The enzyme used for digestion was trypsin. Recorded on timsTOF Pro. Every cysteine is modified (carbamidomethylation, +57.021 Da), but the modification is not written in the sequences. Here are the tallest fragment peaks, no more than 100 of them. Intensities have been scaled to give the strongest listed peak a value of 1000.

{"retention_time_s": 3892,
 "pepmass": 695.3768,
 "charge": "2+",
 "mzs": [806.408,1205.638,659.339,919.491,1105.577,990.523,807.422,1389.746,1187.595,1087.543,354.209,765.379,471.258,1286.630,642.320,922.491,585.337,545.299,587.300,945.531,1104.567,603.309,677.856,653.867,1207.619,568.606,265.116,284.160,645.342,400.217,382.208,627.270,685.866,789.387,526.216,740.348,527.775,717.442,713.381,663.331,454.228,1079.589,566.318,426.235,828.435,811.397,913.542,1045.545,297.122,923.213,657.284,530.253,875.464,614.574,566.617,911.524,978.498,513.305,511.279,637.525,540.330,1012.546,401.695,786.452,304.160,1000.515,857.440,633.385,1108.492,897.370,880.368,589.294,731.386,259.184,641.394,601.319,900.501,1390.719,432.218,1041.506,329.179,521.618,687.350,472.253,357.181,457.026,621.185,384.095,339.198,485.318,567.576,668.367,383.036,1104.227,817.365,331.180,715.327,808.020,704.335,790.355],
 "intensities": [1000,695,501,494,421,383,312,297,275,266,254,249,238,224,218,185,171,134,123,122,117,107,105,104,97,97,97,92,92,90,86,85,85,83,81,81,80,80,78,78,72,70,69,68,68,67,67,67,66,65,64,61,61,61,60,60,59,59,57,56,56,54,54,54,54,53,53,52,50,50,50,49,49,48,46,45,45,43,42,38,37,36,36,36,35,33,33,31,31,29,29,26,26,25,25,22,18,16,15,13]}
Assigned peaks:
y2+ +ER: 304.16
y3+ +Q: 432.22
y4+ +L: 545.30
y5+ +N: 659.34
y6+ +F: 806.41
y7+ +L: 919.49
y8+ +A: 990.52
y9+ +N: 1104.57
y10+ +T: 1205.64
y10++: 603.31
b4+: 400.22
b5+ +A: 471.26
y5-NH3+: 642.32
y6-NH3+: 789.39
y9-NH3+: 1087.54
y10-H2O+: 1187.60
b4-H2O+: 382.21
b5-NH3+: 454.23
b6-H2O+: 566.32
b7-H2O+: 713.38
b8-NH3+: 828.44
int(LTN): 329.18
Best hit: ALTNALFNLQER - very strong
Mods: none | Theoretical neutral mass: 1388.7412 Da | Precursor error: -1.6 ppm | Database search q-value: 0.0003 | Measured neutral mass: 1388.739 Da | Order not fixed by the main ion series: A1-L2, E11-R12